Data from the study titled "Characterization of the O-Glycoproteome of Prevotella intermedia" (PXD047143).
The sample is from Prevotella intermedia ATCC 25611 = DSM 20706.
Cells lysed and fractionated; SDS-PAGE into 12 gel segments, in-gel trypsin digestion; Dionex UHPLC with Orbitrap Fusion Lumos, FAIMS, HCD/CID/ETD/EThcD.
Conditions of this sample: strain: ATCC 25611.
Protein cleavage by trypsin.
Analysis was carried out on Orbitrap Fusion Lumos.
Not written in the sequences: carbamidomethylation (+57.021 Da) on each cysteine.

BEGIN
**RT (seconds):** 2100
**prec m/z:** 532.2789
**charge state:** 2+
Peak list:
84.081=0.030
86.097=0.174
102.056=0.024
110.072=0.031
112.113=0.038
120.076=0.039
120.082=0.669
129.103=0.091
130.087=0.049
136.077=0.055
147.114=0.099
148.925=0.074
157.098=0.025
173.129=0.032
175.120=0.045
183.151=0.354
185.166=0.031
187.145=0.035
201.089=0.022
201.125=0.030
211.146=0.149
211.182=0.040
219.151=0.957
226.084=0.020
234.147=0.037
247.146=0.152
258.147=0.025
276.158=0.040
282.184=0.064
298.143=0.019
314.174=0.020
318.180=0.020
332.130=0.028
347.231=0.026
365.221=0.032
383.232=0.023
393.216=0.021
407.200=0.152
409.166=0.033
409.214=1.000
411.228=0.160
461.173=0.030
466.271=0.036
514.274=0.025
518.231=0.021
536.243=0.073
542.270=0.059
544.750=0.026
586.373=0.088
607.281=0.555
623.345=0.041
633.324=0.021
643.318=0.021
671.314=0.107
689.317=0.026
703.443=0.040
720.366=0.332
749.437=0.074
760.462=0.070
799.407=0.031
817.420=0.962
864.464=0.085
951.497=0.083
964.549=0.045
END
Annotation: 147.114 = y1 +K | 276.158 = y2 +E | 407.200 = y3 +M | 536.243 = y4 +E | 607.281 = y5 +A | 720.366 = y6 +L | 817.420 = y7 +P | 409.214 = y7^2 | 247.146 = b2 +FV | 129.103 = y1-H2O | 130.087 = y1-NH3 | 258.147 = y2-H2O | 518.231 = y4-H2O | 799.407 = y7-H2O | 219.151 = a2 | 183.151 = PL-CO internal | 201.089 = AE internal | 211.146 = PL internal | 282.184 = PLA internal | 314.174 = LAE internal | 332.130 = AEM internal | 411.228 = PLAE internal | 461.173 = AEME internal | 542.270 = PLAEM internal | 671.314 = PLAEME internal | 84.081 = immonium K-NH3 | 86.097 = immonium L/I | 102.056 = immonium E | 120.082 = immonium F
Candidate sequences:
1. FVPLAEMEK, 99%
Chemical formula: C49H78N10O14S
Calculated mass: 1062.5420 Da
Explained intensity: 82%
Bonds covered: 7 of 8
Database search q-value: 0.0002
Observed mass: 1062.543 Da
Stretches of unproven order: F1-V2